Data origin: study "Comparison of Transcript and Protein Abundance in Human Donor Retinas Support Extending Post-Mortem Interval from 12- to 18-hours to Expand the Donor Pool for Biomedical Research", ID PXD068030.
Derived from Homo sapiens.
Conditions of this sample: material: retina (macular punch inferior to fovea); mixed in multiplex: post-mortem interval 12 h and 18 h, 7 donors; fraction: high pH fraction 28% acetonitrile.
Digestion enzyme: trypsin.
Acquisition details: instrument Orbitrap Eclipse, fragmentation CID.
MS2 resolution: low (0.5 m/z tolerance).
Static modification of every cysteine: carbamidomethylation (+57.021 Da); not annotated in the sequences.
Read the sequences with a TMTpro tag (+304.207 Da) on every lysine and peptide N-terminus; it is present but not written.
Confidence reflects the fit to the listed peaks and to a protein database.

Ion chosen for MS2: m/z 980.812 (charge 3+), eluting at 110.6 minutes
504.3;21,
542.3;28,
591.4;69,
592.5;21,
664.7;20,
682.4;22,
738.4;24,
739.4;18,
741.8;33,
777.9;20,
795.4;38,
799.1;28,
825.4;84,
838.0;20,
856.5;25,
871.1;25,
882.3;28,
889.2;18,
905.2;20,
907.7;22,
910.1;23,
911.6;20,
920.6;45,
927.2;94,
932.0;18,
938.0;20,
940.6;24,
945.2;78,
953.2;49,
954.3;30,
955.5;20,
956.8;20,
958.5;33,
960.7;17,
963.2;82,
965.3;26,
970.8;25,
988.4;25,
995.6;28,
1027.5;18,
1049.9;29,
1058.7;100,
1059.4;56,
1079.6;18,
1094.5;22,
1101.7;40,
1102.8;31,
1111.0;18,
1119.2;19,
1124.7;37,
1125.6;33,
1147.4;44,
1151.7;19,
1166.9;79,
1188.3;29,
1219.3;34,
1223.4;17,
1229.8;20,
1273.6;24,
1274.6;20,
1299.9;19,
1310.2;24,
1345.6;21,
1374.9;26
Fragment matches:
ion	m/z
y4	504.3
y5	591.4
y5 iso1	592.5
b3	682.4
y6	738.4
b11²⁺	741.8
b4	795.4
y7	825.4
b5	882.3
b14-H2O²⁺	911.6
b14²⁺	920.6
y8	988.4
b6	995.6
b16²⁺	1058.7
y9	1101.7
y9 iso1	1102.8
b7	1124.7
b7 iso1	1125.6
b18-H2O²⁺	1166.9
b19²⁺	1219.3
y11	1345.6
b22-H2O²⁺	1374.9
Suggested sequence: M[+15.9949]VMISLEGEDGLDEIYSFSESLR, low, 60%; MVM[+15.9949]ISLEGEDGLDEIYSFSESLR, low, 40%
Same sequence; the site is what is uncertain.
Protein: X-ray repair cross-complementing protein 5 (XRCC5, P13010)
Precursor neutral mass: 2939.414 Da